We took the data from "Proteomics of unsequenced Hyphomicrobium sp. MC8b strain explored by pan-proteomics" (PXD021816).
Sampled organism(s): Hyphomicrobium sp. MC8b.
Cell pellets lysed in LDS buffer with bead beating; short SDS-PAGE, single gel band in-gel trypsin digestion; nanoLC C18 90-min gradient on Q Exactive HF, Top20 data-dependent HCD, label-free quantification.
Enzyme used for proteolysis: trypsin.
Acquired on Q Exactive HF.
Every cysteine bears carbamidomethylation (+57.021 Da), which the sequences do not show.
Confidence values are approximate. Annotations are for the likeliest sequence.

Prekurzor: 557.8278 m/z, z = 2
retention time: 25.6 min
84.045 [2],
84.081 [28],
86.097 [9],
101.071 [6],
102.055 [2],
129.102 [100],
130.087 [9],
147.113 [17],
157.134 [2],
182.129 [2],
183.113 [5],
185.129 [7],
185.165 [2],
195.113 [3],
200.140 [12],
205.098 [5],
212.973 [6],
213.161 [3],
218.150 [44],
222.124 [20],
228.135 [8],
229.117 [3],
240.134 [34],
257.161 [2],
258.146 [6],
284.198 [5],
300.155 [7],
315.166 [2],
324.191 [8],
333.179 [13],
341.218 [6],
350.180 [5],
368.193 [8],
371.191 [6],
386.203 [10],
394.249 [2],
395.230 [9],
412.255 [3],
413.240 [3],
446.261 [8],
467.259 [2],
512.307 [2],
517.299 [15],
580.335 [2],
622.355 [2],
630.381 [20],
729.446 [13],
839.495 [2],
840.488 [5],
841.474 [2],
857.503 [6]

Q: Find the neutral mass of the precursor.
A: M = (m/z − 1.00728) × 2 = 1113.641 Da.

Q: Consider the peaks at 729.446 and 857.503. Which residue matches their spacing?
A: Gap 128.057: glutamine (Q), residue mass 128.059.

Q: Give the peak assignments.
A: 147.113 [y1], 218.150 [y2], 333.179 [y3], 446.261 [y4], 517.299 [y5], 630.381 [y6], 729.446 [y7], 857.503 [y8], 258.146 [b2], 386.203 [b3], 129.102 [y1-H2O], 130.087 [y1-NH3], 200.140 [y2-H2O], 315.166 [y3-H2O], 839.495 [y8-H2O], 840.488 [y8-NH3], 240.134 [b2-H2O], 368.193 [b3-H2O], 467.259 [b4-H2O], 102.055 [a1], 157.134 [internal-LA-CO], 185.129 [internal-LA], 185.165 [internal-VL-CO], 213.161 [internal-VL], 228.135 [internal-QV], 229.117 [internal-LD], 257.161 [internal-KQ], 284.198 [internal-VLA], 300.155 [internal-ALD], 341.218 [internal-QVL], 371.191 [internal-ALDA], 412.255 [internal-QVLA], 413.240 [internal-LALD], 84.045 [imm(E-H2O)], 84.081 [imm(K-NH3)], 86.097 [imm(L/I)], 101.071 [imm(Q)]

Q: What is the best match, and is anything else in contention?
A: EKQVLALDAK
Assignment confidence: confident